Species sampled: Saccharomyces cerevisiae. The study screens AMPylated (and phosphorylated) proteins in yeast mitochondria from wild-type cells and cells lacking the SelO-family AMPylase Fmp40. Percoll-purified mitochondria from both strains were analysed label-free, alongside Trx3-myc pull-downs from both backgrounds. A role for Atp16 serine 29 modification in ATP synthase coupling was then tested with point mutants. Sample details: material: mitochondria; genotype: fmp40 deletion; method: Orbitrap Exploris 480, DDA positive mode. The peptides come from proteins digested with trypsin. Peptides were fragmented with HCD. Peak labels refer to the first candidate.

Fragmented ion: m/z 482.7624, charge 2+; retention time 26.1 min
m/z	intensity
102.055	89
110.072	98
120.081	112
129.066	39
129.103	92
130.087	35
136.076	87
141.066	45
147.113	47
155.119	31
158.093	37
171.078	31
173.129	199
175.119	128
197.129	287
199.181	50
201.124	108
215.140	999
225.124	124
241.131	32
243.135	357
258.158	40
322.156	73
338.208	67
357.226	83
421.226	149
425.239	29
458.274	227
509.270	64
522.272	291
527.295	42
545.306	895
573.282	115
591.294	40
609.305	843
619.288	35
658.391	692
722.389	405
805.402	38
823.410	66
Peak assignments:
mz,ion
102.055,a1
158.093,y1-17
173.129,internal LS-28
175.119,y1
201.124,internal LS
215.140,a2
225.124,b2-18
243.135,b2
258.158,y2-64
322.156,y2
338.208,b3-18
357.226,y3-64
421.226,y3
425.239,b4-18
458.274,y4-64
522.272,y4
545.306,y5-64
591.294,y5-18
609.305,y5
658.391,y6-64
722.389,y6
Best match: ELLSTVM(ox)R, 0.99
Cleavages seen: 6 of 7
Stretches of unproven order: E1-L2